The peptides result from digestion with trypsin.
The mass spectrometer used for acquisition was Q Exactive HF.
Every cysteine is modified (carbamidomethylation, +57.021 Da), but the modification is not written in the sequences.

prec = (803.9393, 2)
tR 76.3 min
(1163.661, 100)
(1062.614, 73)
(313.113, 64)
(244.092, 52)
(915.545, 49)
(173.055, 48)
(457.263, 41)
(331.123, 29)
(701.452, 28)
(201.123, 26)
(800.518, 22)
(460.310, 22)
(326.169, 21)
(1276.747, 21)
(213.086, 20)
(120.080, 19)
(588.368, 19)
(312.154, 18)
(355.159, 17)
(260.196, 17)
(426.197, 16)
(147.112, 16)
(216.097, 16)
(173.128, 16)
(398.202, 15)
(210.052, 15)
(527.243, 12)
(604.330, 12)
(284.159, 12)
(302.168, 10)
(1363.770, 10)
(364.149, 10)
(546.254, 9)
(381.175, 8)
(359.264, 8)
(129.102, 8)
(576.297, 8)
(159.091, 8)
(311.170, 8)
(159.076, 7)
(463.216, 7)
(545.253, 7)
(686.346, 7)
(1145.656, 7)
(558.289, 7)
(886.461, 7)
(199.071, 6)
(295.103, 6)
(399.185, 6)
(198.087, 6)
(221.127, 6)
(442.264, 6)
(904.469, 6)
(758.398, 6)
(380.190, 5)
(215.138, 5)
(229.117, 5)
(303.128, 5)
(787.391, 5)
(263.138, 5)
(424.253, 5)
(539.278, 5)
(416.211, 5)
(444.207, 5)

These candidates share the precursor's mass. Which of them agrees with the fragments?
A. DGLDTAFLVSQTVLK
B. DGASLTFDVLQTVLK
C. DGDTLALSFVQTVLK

Option B, DGASLTFDVLQTVLK. The b and y ion matches total 6 for A, 17 for B and 7 for C.

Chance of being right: 0.99
Identified fragments:
imm. F	120.08
y1-H2O+	129.10
y1+	147.11
internal AS	159.08
b2+	173.06
internal SL-CO	173.13
internal SL	201.12
internal LT	215.14
a3+	216.10
b3+	244.09
y2+	260.20
internal SLT-H2O	284.16
internal SLT	302.17
a4+	303.13
b4-H2O+	313.11
b4+	331.12
y3+	359.26
internal TFD	364.15
a5+	416.21
b5-H2O+	426.20
internal VLQT	442.26
b5+	444.21
y4+	460.31
internal TFDV	463.22
b6-H2O+	527.24
b6+	545.25
y5+	588.37
y6+	701.45
y7+	800.52
y8+	915.55
y9+	1062.61
y10-H2O+	1145.66
y10+	1163.66
y11+	1276.75
y12+	1363.77